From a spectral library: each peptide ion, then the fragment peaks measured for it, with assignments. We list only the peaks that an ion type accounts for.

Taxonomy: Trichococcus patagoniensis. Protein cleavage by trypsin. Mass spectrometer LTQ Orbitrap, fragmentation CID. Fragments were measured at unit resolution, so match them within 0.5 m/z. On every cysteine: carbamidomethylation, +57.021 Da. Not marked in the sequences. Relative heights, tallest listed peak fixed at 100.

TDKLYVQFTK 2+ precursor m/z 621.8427
<peaks>
mz[344.8] = 20 "b3"
mz[377.1] = 20 "y3-H2O"
mz[395.0] = 25 "y3"
mz[440.1] = 30 "b4-H2O"
mz[458.3] = 74 "b4"
mz[603.1] = 67 "b5-H2O"
mz[613.0] = 61 "precursor-H2O^2+"
mz[785.2] = 97 "y6"
mz[830.4] = 21 "b7-H2O"
mz[898.3] = 100 "y7"
mz[899.4] = 16 "y7 isotope"
mz[1026.4] = 30 "y8"
</peaks>
How sure: confident, 98%

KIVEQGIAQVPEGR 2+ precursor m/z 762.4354
<peaks>
mz[232.1] = 16 "y2"
mz[452.1] = 8 "b4-H2O"
mz[458.2] = 75 "y4"
mz[470.1] = 7 "b4"
mz[557.4] = 22 "y5"
mz[598.4] = 10 "b5"
mz[655.2] = 6 "b6"
mz[685.1] = 8 "y6"
mz[698.4] = 5 "y13^2+"
mz[751.2] = 5 "b7-NH3"
mz[756.4] = 28 "y7"
mz[768.3] = 7 "b7"
mz[769.4] = 3 "b7 isotope"
mz[821.4] = 5 "b8-H2O"
mz[822.3] = 8 "b8-NH3"
mz[839.5] = 13 "b8"
mz[869.3] = 7 "y8"
mz[926.4] = 39 "y9"
mz[927.4] = 4 "y9 isotope"
mz[950.3] = 7 "b9-NH3"
mz[967.4] = 20 "b9"
mz[1038.4] = 7 "a10"
mz[1048.5] = 11 "b10-H2O"
mz[1054.4] = 31 "y10"
mz[1055.5] = 3 "y10 isotope"
mz[1066.4] = 100 "b10"
mz[1067.3] = 16 "b10 isotope"
mz[1183.4] = 30 "y11"
mz[1282.5] = 30 "y12"
mz[1292.4] = 30 "b12"
mz[1293.4] = 5 "b12 isotope"
mz[1395.5] = 11 "y13"
</peaks>
How sure: confident, 99%

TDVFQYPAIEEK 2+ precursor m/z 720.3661
<peaks>
mz[258.0] = 8 "y2-H2O"
mz[562.6] = 16 "y9^2+"
mz[572.9] = 32 "b5-H2O"
mz[591.1] = 9 "b5"
mz[612.2] = 37 "y10^2+"
mz[660.8] = 58 "y11-H2O^2+"
mz[686.3] = 42 "y6"
mz[711.4] = 30 "precursor-H2O^2+"
mz[849.3] = 100 "y7"
mz[851.2] = 6 "b7"
mz[977.4] = 30 "y8"
mz[1035.3] = 21 "b9"
mz[1124.3] = 22 "y9"
</peaks>
How sure: fairly confident, 90%

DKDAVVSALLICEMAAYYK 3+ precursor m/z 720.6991
<peaks>
mz[473.1] = 30 "y3"
mz[511.1] = 11 "b5-H2O"
mz[544.1] = 18 "y4"
mz[615.2] = 32 "y5"
mz[616.3] = 13 "y5 isotope"
mz[746.2] = 14 "y6"
mz[773.2] = 51 "b14^2+"
mz[844.1] = 100 "b16^2+"
mz[916.9] = 20 "b17-H2O^2+"
mz[925.7] = 75 "b17^2+"
mz[1007.8] = 39 "b18^2+"
mz[1012.3] = 23 "b10"
mz[1035.2] = 44 "y8"
mz[1125.3] = 11 "b11"
</peaks>
How sure: confident, 99%